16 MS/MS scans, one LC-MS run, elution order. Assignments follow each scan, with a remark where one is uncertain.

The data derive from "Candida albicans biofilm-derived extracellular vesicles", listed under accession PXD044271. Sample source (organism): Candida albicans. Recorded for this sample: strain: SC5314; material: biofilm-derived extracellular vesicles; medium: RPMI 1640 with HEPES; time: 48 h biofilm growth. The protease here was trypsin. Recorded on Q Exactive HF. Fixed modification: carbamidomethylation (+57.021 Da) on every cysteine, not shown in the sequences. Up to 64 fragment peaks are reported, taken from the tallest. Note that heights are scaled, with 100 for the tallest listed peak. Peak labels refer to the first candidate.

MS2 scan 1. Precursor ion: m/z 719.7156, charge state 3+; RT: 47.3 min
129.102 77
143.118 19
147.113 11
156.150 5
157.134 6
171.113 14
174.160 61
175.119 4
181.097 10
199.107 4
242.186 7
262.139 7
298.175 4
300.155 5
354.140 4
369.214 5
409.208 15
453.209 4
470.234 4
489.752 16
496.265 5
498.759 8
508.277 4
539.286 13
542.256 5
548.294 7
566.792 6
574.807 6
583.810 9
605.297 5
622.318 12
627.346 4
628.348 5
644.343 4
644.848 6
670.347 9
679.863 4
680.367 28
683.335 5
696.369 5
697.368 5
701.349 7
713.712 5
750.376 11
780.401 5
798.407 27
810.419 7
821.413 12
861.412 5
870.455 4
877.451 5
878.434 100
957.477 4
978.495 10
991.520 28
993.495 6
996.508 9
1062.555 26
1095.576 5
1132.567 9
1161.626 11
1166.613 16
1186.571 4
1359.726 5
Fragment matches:
147.11  y1
262.14  y2
409.21  y3
508.28  y4
622.32  y5
750.38  y6
821.41  y7
878.43  y8
991.52  y9
496.27  y9++
1062.56  y10
1161.63  y11
1359.73  y13
680.37  y13++
171.11  b2
300.16  b3
542.26  b5
670.35  b6
798.41  b7
996.51  b9
498.76  b9++
1095.58  b10
548.29  b10++
1166.61  b11
583.81  b11++
129.10  y1-H2O
605.30  y5-NH3
861.41  y8-NH3
780.40  b7-H2O
877.45  b8-H2O
978.50  b9-H2O
489.75  b9-H2O++
539.29  b10-H2O++
574.81  b11-H2O++
143.12  a2
713.71  parent-H2O+++
181.10  int(PT-H2O)
199.11  int(PT)
298.18  int(PTV)
369.21  int(PTVA)
Best hit: AVEQNKQPTVAIGAQNVFDK
Est. probability: 99%
PTMs: none | Cleavages seen: 16 of 19

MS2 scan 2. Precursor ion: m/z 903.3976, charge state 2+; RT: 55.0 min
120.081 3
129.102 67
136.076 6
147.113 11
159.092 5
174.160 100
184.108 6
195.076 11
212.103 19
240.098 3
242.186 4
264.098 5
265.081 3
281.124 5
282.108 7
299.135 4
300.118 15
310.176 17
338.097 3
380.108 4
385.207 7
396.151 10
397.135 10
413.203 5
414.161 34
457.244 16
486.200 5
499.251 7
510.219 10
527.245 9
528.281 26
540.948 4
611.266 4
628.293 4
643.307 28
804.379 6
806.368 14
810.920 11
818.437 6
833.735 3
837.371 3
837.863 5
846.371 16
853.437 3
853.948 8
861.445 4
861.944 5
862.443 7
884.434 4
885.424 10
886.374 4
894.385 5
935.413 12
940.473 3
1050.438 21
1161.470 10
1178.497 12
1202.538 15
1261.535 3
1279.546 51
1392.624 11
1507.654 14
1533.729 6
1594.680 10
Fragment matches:
147.11  y1
310.18  y2
457.24  y3
528.28  y4
643.31  y5
806.37  y6
935.41  y7
1050.44  y8
1178.50  y9
1279.55  y10
1392.62  y11
1507.65  y12
1594.68  y13
846.37  y14++
212.10  b2
299.14  b3
414.16  b4
527.25  b5
628.29  b6
129.10  y1-H2O
1161.47  y9-NH3
1261.54  y10-H2O
837.37  y14-H2O++
837.86  y14-NH3++
195.08  b2-NH3
281.12  b3-H2O
282.11  b3-NH3
396.15  b4-H2O
397.14  b4-NH3
510.22  b5-NH3
611.27  b6-NH3
184.11  a2
499.25  a5
894.39  parent-H2O++
300.12  int(PSD)
413.20  int(PSDI)
120.08  Imm-F
136.08  Imm-Y
Best hit: NPSDITQDEYN[+0.9840]AFYK
Est. probability: 99%
PTMs: deamidation on N11 | Cleavages seen: 14 of 14

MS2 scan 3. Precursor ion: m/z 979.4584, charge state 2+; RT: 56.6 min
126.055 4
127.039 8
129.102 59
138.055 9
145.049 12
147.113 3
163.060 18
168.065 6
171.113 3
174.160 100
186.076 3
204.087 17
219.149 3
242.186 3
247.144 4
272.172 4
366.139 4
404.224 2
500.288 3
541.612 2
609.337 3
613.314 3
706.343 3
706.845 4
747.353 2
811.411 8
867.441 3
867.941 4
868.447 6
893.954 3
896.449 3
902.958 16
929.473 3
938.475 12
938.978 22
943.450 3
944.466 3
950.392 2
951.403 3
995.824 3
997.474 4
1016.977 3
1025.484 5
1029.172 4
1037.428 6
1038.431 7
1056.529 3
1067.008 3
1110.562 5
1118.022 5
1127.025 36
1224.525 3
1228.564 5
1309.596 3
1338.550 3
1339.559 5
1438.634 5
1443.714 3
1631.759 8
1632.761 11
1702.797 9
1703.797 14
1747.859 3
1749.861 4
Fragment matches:
404.22  y3
950.39  y8
1037.43  y9
1338.55  y12
247.14  b2
500.29  b5-H2O
219.15  a2
951.40  y8 iso1
1038.43  y9 iso1
1339.56  y12 iso1
Best hit: FVVTAVDSVSGDCDVTQR selected as M+3
Est. probability: 40%
Could also be: FLRTTYESIDDYGSYK - 5%
Different peptides fit this precursor.

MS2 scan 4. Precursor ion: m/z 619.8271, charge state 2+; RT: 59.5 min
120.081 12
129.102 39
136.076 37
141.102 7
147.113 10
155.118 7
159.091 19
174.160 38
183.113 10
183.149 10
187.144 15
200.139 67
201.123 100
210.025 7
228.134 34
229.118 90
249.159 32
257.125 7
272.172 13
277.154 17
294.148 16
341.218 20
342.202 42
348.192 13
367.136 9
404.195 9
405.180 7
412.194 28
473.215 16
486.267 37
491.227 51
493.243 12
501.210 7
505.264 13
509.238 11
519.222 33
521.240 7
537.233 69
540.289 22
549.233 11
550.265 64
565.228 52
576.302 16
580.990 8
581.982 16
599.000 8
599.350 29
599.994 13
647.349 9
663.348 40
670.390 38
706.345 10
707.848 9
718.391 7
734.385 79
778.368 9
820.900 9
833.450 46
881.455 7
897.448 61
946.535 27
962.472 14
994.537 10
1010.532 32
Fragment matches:
147.11  y1
294.15  y2
493.24  y4
550.27  y5
663.35  y6
734.39  y7
897.45  y8
1010.53  y9
229.12  b2
342.20  b3
505.26  b4
576.30  b5
129.10  y1-H2O
404.20  y3-H2O
405.18  y3-NH3
486.27  y5-CH4SO
599.35  y6-CH4SO
670.39  y7-CH4SO
833.45  y8-CH4SO
946.54  y9-CH4SO
201.12  a2
257.13  int(GAQ)
348.19  int(LYA)
136.08  Imm-Y
Best hit: N[+0.9840]ILYAIGAQM[+15.9949]K
Est. probability: 98%
PTMs: deamidation on N1 and oxidation on M10 | Cleavages seen: 8 of 10

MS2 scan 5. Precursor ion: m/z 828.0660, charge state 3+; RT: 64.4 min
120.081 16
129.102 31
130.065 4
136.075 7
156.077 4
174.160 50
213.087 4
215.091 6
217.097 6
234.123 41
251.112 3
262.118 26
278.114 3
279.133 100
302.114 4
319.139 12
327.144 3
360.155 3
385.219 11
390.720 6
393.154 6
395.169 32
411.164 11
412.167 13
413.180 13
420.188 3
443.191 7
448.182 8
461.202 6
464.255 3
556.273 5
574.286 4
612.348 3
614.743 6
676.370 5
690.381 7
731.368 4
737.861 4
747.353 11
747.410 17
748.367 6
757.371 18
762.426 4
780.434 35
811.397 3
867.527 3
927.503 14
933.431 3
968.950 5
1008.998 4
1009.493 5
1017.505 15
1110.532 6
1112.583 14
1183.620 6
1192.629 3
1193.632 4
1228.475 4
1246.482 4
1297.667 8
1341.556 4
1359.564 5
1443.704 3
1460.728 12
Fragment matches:
385.22  y3
612.35  y5
780.43  y7
390.72  y7++
927.50  y8
464.26  y8++
1112.58  y10
1183.62  y11
1297.67  y12
1460.73  y13
1017.51  y18++
1110.53  y20++
262.12  b2
319.14  b3
448.18  b4
129.10  y1-H2O
762.43  y7-H2O
1443.70  y13-NH3
1009.00  y18-NH3++
302.11  b3-NH3
234.12  a2
420.19  a4
360.16  int(PDF)
461.20  int(PDFT)
574.29  int(PDFTI)
120.08  Imm-F
136.08  Imm-Y
1009.49  y18-NH3++ iso1
Best hit: NFGEPDFTIYNAGQFPANIHTK selected as M+1
Est. probability: 99%
PTMs: none | Cleavages seen: 11 of 21

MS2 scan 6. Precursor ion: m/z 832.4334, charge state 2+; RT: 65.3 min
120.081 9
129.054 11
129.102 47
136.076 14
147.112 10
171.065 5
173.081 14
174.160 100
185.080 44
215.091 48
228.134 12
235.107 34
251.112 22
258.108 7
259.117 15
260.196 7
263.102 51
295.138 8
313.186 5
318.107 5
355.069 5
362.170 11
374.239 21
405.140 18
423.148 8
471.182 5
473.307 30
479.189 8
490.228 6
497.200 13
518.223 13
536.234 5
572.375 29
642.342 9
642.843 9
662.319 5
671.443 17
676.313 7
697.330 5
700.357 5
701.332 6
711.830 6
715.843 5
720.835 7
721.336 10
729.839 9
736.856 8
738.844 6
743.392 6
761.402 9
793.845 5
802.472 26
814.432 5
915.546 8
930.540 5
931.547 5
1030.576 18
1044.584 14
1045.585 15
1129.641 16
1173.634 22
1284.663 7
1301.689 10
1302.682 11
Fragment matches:
147.11  y1
260.20  y2
374.24  y3
473.31  y4
572.38  y5
671.44  y6
930.54  y8
1044.58  y9
1173.63  y10
1301.69  y11
263.10  b2
362.17  b3
490.23  b4
129.10  y1-H2O
1284.66  y11-NH3
642.34  y11-H2O++
235.11  a2
313.19  int(VVN)
120.08  Imm-F
642.84  y11-H2O++ iso1
931.55  y8 iso1
1045.59  y9 iso1
1302.68  y11 iso1
Best hit: DFVQENQMVVVNIK selected as M+1
Est. probability: 99%
PTMs: none | Cleavages seen: 11 of 13

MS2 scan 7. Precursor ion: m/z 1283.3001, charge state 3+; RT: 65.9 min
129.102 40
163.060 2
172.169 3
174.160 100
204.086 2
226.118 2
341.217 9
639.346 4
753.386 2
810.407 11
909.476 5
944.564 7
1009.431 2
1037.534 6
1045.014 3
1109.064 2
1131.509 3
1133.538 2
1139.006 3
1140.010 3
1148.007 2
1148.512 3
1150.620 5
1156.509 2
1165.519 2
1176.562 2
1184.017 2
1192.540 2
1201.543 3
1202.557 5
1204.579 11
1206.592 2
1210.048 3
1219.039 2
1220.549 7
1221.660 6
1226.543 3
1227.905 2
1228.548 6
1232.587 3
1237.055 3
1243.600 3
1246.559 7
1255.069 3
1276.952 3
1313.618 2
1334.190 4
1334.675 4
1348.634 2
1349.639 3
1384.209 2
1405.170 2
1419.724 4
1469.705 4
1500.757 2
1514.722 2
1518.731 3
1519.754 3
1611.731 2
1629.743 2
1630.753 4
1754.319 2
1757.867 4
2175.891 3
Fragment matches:
341.22  y3
639.35  y6
753.39  y7
810.41  y8
909.48  y9
1037.53  y10
1150.62  y11
1221.66  y12
1109.06  y21++
1334.19  y25++
1500.76  y28++
1009.43  b8
1514.72  b13
1629.74  b14
1757.87  b15
1045.01  b18++
1348.63  b24++
1405.17  b25++
1518.73  b27++
129.10  y1-H2O
1611.73  b14-H2O
1276.95  parent-NH3+++
1630.75  b14 iso1
Best hit: FSGYDYLYAVHVVDKPAYSASQYAIQVGNPNSPPK selected as M+2
Est. probability: 90%
PTMs: none | Cleavages seen: 15 of 34

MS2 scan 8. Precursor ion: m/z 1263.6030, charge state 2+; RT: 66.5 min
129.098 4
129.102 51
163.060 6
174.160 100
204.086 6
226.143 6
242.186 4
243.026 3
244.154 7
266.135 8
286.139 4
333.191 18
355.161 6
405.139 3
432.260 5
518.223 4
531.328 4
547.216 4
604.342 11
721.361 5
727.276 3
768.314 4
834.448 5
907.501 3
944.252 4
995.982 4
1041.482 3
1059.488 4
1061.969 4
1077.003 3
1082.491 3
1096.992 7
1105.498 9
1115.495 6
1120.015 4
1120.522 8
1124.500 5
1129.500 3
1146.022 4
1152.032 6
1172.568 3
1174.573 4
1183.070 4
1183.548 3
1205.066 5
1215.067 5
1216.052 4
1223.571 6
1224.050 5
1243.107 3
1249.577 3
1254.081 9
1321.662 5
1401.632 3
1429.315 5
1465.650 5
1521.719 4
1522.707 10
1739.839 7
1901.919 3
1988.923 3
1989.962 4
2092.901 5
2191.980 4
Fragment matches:
333.19  y2
432.26  y3
531.33  y4
907.50  y7
1321.66  y10
1901.92  y16
1988.92  y17
1120.02  y19++
1205.07  y21++
286.14  b3
2092.90  b19
2191.98  b20
129.10  y1-H2O
355.16  b4-H2O
518.22  b5-H2O
768.31  b7-H2O
1254.08  parent-NH3++
1120.52  y19++ iso1
Best hit: DGLSYSYGSSSVYNHFTQVVWK selected as M+2
Est. probability: 90%
PTMs: none | Cleavages seen: 9 of 21

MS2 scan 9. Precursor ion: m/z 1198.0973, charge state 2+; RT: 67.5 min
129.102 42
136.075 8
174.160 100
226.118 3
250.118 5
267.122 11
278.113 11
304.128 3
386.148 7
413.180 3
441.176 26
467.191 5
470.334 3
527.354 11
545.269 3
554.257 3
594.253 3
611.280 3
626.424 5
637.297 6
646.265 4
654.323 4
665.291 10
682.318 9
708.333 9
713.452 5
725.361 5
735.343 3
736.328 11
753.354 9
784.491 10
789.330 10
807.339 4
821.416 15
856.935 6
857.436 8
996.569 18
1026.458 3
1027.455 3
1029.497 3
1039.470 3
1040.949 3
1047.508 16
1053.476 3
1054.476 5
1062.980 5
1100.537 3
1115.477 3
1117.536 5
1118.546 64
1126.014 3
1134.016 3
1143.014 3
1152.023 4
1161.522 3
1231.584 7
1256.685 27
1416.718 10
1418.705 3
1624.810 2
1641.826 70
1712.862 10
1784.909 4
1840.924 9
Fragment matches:
470.33  y4
527.35  y5
626.42  y6
713.45  y7
784.49  y8
996.57  y10
1256.69  y12
1416.72  y13
1641.83  y15
821.42  y15++
1712.86  y16
856.94  y16++
1840.92  y18
278.11  b2
441.18  b3
554.26  b4
611.28  b5
682.32  b6
753.35  b7
129.10  y1-H2O
1624.81  y15-NH3
594.25  b5-NH3
665.29  b6-NH3
735.34  b7-H2O
736.33  b7-NH3
250.12  a2
413.18  a3
654.32  a6
725.36  a7
226.12  int(PQ)
386.15  int(PQC)
646.27  int(PQCPY)
136.08  Imm-Y
857.44  y16++ iso1
Best hit: NYYLGAAPQCPYPDASVGPLLK selected as M+1
Est. probability: 99%
PTMs: only the fixed ones | Cleavages seen: 14 of 21

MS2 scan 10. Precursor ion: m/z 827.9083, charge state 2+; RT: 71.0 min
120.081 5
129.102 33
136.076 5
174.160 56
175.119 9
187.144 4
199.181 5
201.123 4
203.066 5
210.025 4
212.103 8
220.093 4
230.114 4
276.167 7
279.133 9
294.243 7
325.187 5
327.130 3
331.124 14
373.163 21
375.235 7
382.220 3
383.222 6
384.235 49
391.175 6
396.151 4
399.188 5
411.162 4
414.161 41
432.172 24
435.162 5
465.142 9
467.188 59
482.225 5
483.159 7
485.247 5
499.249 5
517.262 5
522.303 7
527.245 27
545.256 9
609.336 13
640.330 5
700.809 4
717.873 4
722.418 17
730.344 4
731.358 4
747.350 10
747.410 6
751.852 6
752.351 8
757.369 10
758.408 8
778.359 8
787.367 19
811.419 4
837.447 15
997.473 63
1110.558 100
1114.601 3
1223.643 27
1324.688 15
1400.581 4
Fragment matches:
175.12  y1
276.17  y2
375.24  y3
522.30  y4
609.34  y5
722.42  y6
837.45  y7
997.47  y8
1110.56  y9
1223.64  y10
1324.69  y11
203.07  b2
331.12  b3
432.17  b4
545.26  b5
717.87  y12-H2O++
414.16  b4-H2O
527.25  b5-H2O
640.33  b6-H2O
517.26  a5
201.12  int(LS)
212.10  int(QT-H2O)
230.11  int(QT)
120.08  Imm-F
Best hit: SDQTIICDLSFVTR
Est. probability: 99%
PTMs: only the fixed ones | Cleavages seen: 12 of 13

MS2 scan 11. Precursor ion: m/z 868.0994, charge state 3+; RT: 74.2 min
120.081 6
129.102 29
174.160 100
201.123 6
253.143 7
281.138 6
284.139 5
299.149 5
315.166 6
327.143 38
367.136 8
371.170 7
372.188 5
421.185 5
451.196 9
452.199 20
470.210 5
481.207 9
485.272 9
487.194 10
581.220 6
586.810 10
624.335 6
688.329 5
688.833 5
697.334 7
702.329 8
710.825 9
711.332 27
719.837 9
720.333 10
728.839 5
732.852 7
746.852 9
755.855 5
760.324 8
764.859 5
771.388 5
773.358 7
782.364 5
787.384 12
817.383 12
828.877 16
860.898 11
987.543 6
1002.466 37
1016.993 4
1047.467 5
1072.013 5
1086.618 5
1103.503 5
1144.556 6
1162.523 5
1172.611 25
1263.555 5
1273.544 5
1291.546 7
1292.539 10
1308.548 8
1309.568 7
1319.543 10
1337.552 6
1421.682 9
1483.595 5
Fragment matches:
1421.68  y13
817.38  y15++
860.90  y16++
1002.47  y18++
315.17  b3
372.19  b4
485.27  b5
129.10  y1-H2O
120.08  Imm-F
Best hit: NSIGLIPWSPN[+0.9840]GGGVLCRPFDSEK selected as M+1
Est. probability: 65%

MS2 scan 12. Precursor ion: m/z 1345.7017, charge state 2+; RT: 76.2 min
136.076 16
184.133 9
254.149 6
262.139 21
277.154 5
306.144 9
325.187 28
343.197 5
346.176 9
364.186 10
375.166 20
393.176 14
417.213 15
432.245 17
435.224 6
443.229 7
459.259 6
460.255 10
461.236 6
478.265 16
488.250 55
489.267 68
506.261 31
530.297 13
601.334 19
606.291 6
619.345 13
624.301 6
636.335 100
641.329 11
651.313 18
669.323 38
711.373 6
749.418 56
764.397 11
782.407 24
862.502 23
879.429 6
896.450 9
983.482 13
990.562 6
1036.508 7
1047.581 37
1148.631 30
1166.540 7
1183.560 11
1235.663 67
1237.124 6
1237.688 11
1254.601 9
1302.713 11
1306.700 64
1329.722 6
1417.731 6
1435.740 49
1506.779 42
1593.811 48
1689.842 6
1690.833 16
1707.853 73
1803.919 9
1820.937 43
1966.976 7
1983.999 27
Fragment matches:
306.14  b3
393.18  b4
506.26  b5
669.32  b6
782.41  b7
896.45  b8
983.48  b9
1183.56  b11
1254.60  b12
375.17  b4-H2O
488.25  b5-H2O
651.31  b6-H2O
764.40  b7-H2O
879.43  b8-NH3
1036.51  b10-H2O
1166.54  b11-NH3
478.27  a5
641.33  a6
346.18  int(YSL-H2O)
364.19  int(YSL)
435.22  int(AYSL)
136.08  Imm-Y
Best hit: AAYSLYLNSAEASTGQIIFGGIDKAK selected as M+2
Est. probability: 90%
PTMs: none | Cleavages seen: 9 of 25

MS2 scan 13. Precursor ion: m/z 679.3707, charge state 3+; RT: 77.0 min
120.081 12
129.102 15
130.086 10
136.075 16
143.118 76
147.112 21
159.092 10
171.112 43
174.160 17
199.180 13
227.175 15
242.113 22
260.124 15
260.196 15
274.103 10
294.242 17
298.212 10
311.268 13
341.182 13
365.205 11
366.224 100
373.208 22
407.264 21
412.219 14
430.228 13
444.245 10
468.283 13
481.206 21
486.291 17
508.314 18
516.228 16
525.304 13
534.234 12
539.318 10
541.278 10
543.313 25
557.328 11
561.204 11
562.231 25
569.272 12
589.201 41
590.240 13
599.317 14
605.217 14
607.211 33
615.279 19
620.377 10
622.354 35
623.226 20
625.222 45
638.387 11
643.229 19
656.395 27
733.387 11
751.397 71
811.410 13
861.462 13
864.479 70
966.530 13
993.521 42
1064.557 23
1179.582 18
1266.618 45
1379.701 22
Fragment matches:
147.11  y1
260.20  y2
407.26  y3
508.31  y4
622.35  y5
751.40  y6
864.48  y7
993.52  y8
1064.56  y9
1179.58  y10
1266.62  y11
1379.70  y12
171.11  b2
430.23  b5
543.31  b6
656.40  b7
129.10  y1-H2O
130.09  y1-NH3
733.39  y6-H2O
341.18  b4-H2O
412.22  b5-H2O
525.30  b6-H2O
638.39  b7-H2O
143.12  a2
199.18  int(LL-CO)
227.18  int(LL)
242.11  int(STA-H2O)
260.12  int(STA)
274.10  int(SDA)
298.21  int(ALL)
373.21  int(STAL)
120.08  Imm-F
Best hit: AVSTALLLSDAELENTFIK selected as M+1
Est. probability: 99%
PTMs: none | Cleavages seen: 15 of 18

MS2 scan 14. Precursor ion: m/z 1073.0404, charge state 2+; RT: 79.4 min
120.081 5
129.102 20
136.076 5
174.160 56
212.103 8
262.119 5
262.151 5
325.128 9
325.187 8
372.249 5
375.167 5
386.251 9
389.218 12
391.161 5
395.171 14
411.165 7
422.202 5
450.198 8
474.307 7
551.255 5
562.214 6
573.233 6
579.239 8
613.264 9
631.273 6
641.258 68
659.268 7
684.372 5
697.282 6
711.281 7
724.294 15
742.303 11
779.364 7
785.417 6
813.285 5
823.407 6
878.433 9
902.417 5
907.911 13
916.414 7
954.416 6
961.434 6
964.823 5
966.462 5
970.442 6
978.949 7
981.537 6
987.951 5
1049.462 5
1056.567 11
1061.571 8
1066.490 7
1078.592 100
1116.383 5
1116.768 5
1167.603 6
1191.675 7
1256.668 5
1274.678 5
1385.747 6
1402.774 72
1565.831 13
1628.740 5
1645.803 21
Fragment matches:
684.37  y5
981.54  y8
1078.59  y9
1191.68  y10
1402.77  y12
1565.83  y13
450.20  b4
579.24  b5
742.30  b6
1066.49  b9
129.10  y1-H2O
1061.57  y9-NH3
1385.75  y12-NH3
562.21  b5-NH3
724.29  b6-H2O
1049.46  b9-NH3
422.20  a4
325.19  int(PNI)
375.17  int(YPN)
391.16  int(NFE)
120.08  Imm-F
136.08  Imm-Y
Best hit: TSNFEYPNIPPSILNYFK selected as M+1
Est. probability: 90%
PTMs: none | Cleavages seen: 7 of 17

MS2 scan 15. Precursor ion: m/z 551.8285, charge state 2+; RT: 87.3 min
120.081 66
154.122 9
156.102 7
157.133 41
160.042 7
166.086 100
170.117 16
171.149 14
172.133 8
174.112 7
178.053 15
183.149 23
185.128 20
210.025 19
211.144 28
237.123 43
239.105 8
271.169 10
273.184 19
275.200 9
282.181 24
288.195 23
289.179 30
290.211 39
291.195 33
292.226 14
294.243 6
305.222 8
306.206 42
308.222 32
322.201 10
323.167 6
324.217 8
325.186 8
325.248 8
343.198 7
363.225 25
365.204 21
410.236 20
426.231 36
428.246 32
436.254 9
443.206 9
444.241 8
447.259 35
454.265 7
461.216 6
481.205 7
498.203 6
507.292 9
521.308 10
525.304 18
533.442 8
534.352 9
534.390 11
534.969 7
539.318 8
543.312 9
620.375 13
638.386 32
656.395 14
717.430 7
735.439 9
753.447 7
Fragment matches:
166.09  y1
237.12  y2
447.26  y4
185.13  b2
343.20  b4
543.31  b6
656.40  b7
753.45  b8
325.19  b4-H2O
525.30  b6-H2O
638.39  b7-H2O
735.44  b8-H2O
157.13  a2
282.18  int(PLA)
120.08  Imm-F
Best hit: ALGTVTLPLAF
Est. probability: 50%
Could also be: ALGTVTLPIAF - 50%
The I/L forms fit the peaks equally well.

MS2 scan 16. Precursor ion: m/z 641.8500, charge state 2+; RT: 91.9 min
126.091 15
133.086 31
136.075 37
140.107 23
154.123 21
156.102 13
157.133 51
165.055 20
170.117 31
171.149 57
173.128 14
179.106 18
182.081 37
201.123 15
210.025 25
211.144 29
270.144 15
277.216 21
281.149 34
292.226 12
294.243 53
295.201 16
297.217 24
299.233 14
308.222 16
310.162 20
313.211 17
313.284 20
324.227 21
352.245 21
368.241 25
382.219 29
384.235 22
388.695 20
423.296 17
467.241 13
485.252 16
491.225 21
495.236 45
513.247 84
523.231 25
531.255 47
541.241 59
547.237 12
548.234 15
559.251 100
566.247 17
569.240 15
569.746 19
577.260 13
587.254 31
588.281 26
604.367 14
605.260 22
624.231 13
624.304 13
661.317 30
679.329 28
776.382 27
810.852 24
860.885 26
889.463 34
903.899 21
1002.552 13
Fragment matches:
182.08  y1
281.15  y2
604.37  y5
566.25  b5
679.33  b6
776.38  b7
889.46  b8
1002.55  b9
270.14  b3-H2O
548.23  b5-H2O
661.32  b6-H2O
136.08  Imm-Y
Best hit: TSVYDIPLLVY
Est. probability: 99%
PTMs: none | Cleavages seen: 6 of 10